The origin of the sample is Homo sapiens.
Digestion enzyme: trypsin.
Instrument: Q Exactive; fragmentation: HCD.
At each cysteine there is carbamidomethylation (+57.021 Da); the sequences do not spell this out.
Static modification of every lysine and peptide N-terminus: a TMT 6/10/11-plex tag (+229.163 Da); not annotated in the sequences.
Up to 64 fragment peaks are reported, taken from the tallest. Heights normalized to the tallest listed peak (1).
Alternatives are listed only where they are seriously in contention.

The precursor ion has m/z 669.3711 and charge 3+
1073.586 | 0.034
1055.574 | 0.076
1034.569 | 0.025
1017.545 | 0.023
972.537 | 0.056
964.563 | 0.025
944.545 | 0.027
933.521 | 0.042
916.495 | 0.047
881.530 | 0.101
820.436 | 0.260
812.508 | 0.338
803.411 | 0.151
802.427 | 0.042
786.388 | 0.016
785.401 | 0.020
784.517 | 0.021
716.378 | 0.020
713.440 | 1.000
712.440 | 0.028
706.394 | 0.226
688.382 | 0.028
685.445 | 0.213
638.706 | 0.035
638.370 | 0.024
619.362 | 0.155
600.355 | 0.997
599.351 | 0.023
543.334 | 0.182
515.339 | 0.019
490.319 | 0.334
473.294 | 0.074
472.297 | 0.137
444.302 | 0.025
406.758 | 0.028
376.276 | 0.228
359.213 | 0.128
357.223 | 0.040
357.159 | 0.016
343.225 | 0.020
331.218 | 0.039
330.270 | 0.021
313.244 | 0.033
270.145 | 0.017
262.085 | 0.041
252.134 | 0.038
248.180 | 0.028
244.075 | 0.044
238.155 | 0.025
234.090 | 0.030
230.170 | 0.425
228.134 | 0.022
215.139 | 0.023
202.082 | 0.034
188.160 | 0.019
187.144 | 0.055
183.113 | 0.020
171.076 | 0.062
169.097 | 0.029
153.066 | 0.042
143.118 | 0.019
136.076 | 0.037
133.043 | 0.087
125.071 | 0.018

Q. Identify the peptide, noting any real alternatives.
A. ELAGIVCTLNSENK
Est. probability: 99%

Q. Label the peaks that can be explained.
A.
immonium C(cam): 133.043
int TL-CO: 187.144
int NS: 202.082
int TL: 215.139
int LN: 228.134
whole tag: 230.170
int CT-CO: 234.090
int CT-H2O: 244.075
int CT: 262.085
a(1): 331.218
b(1): 359.213
y(1): 376.276
a(2): 444.302
b(2): 472.297
y(2)-NH3: 473.294
y(2): 490.319
a(3): 515.339
b(3): 543.334
b(4): 600.355
y(3): 619.362
a(5): 685.445
y(4)-H2O: 688.382
y(4): 706.394
b(5): 713.440
a(6): 784.517
y(5)-H2O: 802.427
y(5)-NH3: 803.411
b(6): 812.508
y(5): 820.436
y(6)-NH3: 916.495
y(6): 933.521
a(7): 944.545
b(7): 972.537
y(7)-NH3: 1017.545
y(7): 1034.569
b(8)-H2O: 1055.574
b(8): 1073.586

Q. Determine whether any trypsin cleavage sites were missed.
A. Zero.

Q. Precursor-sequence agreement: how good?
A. With a calculated m/z of 669.3713, the error comes to -0.2 ppm.

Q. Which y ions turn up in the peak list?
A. y1, y2, y3, y4, y5, y6 and y7.